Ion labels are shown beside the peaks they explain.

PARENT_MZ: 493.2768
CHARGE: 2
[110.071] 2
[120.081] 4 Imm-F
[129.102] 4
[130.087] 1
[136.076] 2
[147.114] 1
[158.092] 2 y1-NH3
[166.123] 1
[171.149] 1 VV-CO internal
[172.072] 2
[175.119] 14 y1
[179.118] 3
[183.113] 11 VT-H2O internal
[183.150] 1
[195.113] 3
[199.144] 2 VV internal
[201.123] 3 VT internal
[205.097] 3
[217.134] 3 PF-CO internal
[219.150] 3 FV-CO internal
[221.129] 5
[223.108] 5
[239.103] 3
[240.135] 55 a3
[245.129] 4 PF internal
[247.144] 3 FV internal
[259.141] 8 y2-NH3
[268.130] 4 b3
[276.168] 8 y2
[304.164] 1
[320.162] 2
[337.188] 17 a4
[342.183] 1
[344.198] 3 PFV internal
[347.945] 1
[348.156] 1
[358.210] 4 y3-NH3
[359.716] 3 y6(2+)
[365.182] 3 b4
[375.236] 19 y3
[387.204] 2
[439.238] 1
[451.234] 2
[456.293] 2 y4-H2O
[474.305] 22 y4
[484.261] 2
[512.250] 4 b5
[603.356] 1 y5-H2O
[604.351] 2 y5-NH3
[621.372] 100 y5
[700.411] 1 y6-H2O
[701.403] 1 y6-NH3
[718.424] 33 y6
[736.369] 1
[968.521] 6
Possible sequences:
  GD[Dehydrated]LPFVVTR (high, 85%)
Modified residues: dehydration on D2
Molecular formula: C46H72N12O12
Monoisotopic mass: 984.5393 Da
Mass error: -0.2 ppm
Explained intensity: 85%
Bond coverage: 6 of 8
Protein: Myosin-9 (Myh9, Q8VDD5)
Organism: Mus musculus
Neutral mass: 984.539 Da

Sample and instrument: Species listed for the study: Homo sapiens and Mus musculus. Experimental condition: material: testis lysate; treatment: control IgG pull-down. Protein digestion was performed with trypsin. Data were collected on Orbitrap Fusion Lumos. These are deconvoluted peaks, so an ion of higher charge, the precursor included, can appear at its 1+ m/z.